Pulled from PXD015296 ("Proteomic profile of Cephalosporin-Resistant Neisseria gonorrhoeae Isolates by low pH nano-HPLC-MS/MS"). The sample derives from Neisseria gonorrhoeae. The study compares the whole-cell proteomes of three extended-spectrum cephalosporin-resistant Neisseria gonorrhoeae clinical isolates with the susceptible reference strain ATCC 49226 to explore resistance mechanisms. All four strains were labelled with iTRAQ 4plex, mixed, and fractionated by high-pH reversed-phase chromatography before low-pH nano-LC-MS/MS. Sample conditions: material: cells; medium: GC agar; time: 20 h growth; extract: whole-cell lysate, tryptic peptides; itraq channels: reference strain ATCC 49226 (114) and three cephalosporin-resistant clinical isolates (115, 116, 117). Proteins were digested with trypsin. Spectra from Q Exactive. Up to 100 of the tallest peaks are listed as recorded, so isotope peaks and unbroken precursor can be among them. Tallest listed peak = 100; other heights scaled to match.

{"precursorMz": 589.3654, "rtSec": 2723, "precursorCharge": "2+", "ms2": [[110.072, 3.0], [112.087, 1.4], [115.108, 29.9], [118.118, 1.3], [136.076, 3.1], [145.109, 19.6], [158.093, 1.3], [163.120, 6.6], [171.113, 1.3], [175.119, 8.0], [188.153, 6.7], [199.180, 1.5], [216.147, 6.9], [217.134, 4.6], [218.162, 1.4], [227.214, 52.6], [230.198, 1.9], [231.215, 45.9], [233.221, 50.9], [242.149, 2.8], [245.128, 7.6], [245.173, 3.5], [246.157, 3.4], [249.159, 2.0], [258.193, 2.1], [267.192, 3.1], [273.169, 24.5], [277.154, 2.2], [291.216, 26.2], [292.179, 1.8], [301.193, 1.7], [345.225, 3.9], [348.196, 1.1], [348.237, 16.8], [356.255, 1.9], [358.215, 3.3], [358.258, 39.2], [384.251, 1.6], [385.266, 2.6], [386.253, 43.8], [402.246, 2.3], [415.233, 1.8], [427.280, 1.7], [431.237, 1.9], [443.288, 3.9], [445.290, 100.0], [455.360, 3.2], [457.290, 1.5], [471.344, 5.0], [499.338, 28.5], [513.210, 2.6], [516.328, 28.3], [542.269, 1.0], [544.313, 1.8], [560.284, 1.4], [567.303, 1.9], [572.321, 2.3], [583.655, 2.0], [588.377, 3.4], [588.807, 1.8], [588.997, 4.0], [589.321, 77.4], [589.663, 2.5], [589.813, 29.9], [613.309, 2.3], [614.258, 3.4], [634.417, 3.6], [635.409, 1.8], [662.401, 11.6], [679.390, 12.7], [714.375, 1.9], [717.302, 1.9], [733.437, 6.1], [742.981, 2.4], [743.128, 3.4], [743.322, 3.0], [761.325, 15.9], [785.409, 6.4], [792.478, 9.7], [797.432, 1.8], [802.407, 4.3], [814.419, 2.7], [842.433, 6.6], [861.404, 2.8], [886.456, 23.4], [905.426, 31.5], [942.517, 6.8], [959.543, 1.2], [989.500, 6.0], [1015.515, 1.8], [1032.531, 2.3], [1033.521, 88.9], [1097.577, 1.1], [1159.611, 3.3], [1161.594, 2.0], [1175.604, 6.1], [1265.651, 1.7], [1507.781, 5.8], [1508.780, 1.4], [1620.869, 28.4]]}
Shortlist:
  (+144.10)-AGILYAPGK(+144.10) | very strong
Monoisotopic mass: 1176.7110 Da
Precursor mass error: +4.4 ppm
Bonds covered: 8 of 8
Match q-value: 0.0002
Observed mass: 1176.716 Da
Order not fixed by the main ion series: none
Fragment ions: [(115.11, "tag reporter"), (136.08, "imm Y"), (145.11, "whole tag"), (171.11, "int GI"), (188.15, "a1"), (216.15, "b1"), (245.17, "a2"), (249.16, "int LY-CO"), (273.17, "b2"), (277.15, "int LY"), (291.22, "y1"), (348.24, "y2"), (358.26, "a3"), (386.25, "b3"), (427.28, "y3-H2O"), (445.29, "y3"), (471.34, "a4"), (499.34, "b4"), (516.33, "y4"), (662.40, "b5"), (679.39, "y5"), (733.44, "b6"), (792.48, "y6")]